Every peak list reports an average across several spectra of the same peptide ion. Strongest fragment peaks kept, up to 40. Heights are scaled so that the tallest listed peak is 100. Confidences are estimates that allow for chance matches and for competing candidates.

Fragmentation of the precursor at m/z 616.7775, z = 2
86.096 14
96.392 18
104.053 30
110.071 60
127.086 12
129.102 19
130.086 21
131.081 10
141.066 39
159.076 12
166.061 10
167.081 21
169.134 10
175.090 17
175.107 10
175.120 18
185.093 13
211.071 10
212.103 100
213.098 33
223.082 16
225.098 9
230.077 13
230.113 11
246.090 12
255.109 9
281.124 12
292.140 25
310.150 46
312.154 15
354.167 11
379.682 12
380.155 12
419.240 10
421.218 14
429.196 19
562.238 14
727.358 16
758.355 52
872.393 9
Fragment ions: 213.098 is y2, 310.150 is y3, 562.238 is y5, 758.355 is y7, 379.682 is y7++, 872.393 is y8, 159.076 is b2, 230.113 is b3, 292.140 is y3-H2O, 429.196 is y4-H2O, 141.066 is b2-H2O, 212.103 is b3-H2O, 131.081 is a2, 246.090 is int. MN, 312.154 is int. PVD, 104.053 is immonium M, 110.071 is immonium H
Likeliest peptide: GTAMNPVDHPHG 99%
Modified residues: none
Theoretical neutral mass: 1231.5404 Da
Matched intensity: 61%
Organism: Escherichia coli
Stretches of unproven order: G1-T2, P6-V7, D8-H9, H11-G12

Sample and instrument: The specimen is from Escherichia coli. For these spectra the fragmentation method was HCD.